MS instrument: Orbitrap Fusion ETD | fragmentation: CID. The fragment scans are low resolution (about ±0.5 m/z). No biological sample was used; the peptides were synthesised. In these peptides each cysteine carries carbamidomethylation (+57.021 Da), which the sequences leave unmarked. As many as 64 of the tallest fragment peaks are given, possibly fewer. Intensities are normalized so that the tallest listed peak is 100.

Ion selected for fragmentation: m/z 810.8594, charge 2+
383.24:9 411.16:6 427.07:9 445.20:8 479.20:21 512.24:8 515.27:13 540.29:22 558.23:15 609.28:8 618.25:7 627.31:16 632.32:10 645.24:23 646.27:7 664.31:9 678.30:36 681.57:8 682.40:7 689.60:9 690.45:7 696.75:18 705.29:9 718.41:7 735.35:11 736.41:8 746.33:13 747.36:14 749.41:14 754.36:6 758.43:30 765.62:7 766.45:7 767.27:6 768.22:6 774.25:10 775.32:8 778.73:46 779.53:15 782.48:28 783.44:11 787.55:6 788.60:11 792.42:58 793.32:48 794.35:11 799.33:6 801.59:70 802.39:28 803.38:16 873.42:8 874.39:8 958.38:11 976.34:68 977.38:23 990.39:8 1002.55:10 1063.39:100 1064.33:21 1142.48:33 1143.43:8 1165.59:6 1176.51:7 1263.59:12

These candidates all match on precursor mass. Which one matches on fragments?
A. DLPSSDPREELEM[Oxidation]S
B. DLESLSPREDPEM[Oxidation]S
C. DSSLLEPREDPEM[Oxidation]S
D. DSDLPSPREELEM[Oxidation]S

Choice B (DLESLSPREDPEM[Oxidation]S). b and y ion matches: 2 for A, 12 for B, 6 for C and 1 for D.

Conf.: almost certain
Labelled peaks: 427.07 [b4-H2O] | 445.20 [b4] | 479.20 [y4] | 540.29 [b5-H2O] | 558.23 [b5] | 627.31 [b6-H2O] | 632.32 [y11^2] | 645.24 [b6] | 646.27 [b6+i] | 696.75 [y12^2] | 758.43 [b13^2] | 801.59 [parent-H2O^2] | 958.38 [y8-H2O] | 976.34 [y8] | 977.38 [y8+i] | 1063.39 [y9] | 1064.33 [y9+i] | 1142.48 [b10] | 1143.43 [b10+i] | 1176.51 [y10] | 1263.59 [y11]